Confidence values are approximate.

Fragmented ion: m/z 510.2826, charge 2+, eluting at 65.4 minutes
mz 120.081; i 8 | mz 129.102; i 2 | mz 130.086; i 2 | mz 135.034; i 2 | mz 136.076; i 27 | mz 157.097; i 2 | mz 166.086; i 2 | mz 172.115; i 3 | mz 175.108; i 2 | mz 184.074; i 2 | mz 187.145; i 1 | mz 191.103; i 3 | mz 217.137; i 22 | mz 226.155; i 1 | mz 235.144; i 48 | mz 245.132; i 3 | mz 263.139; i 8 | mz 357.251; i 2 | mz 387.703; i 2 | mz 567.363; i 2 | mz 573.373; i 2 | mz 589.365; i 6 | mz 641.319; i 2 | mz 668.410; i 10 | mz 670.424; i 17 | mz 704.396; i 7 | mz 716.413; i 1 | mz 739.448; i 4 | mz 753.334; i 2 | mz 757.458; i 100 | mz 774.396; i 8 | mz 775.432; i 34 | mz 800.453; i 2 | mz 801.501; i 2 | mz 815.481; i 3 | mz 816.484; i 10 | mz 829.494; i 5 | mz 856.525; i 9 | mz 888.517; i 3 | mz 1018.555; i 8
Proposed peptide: MIADTVRTL
Confidence in the match: secure, 99%
Elemental formula: C43H78N12O14S
Calculated monoisotopic mass: 1018.5481 Da
Precursor mass error: +2.5 ppm
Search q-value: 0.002
Protein match: Rap guanine nucleotide exchange factor 5 (RAPGEF5, Q92565)
Order not fixed by the main ion series: T5-L9
Peak identities: 217.14 [a2+], 245.13 [b2+], 589.37 [y5+], 704.40 [y6+], 775.43 [y7+], 888.52 [y8+]

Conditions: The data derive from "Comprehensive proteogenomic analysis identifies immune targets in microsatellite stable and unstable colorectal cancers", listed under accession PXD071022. Source species: Homo sapiens. Recorded for this sample: material: primary tumor tissue (colon); clinical group: colorectal adenocarcinoma; extract: HLA class I peptides (W6/32 immunoprecipitation). There was no protease digestion in this experiment. Spectra were acquired on Orbitrap Ascend.